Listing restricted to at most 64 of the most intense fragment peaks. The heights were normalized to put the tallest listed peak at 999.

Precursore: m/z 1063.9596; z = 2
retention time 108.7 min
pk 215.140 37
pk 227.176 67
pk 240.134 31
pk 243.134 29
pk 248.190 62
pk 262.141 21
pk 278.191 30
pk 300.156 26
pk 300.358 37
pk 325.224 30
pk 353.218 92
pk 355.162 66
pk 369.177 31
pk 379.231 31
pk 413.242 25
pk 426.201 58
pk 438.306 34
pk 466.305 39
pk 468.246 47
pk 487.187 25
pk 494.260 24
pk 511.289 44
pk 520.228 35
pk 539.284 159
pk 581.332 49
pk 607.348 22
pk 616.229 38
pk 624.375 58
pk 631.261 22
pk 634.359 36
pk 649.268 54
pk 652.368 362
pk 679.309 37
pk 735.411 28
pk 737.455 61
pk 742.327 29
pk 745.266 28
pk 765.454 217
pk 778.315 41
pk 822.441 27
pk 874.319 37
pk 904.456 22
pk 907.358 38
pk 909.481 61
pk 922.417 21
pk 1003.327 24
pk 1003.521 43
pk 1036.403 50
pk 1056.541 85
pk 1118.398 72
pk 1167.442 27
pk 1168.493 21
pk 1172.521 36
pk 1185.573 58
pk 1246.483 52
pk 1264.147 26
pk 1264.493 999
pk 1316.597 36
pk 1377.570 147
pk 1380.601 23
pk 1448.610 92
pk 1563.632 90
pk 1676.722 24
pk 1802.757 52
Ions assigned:
- 262.141: y2 +DK
- 520.228: y4 +EE
- 649.268: y5 +E
- 778.315: y6 +E
- 907.358: y7 +E
- 1036.403: y8 +E
- 1167.442: y9 +M
- 1264.493: y10 +P
- 1377.570: y11 +L
- 1448.610: y12 +A
- 1563.632: y13 +D
- 1676.722: y14 +L
- 227.176: b2 +IL
- 679.309: b6
- 631.261: y5-18
- 1246.483: y10-18
- 1802.757: y16-98
- 353.218: b4-98
- 466.305: b5-98
- 581.332: b6-98
- 652.368: b7-98
- 765.454: b8-98
- 300.156: int LDA
- 413.242: int LDAL
- 487.187: int PMEE
- 616.229: int PMEEE
Possible identities:
1) ILGS[+79.9663]LDALPMEEEEEEDK, 99%
PTMs: phosphorylation on S4
Monoisotopic mass: 2125.9014 Da
Share of listed intensity explained: 63%
Backbone bonds with an ion: 13 of 17
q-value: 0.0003
Source protein: Cell division cycle-associated protein 7 (CDCA7, Q9BWT1)
Species: Homo sapiens
Residues whose order the peaks leave open: G3-S4, D17-K18

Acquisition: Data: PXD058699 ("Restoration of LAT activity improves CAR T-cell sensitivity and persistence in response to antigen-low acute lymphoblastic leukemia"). The sample was sourced from Homo sapiens. Sample details: strain: Jurkat (CD22BBz CAR clone) co-incubated with NALM6; material: cells; time: 15 min co-incubation; extract: phosphopeptides (TiO2 and Fe-NTA enrichment); fraction: high pH fraction 11. Proteins were subjected to digestion with trypsin. Mass spectrometer: Q Exactive HF-X. Fragmentation method: HCD.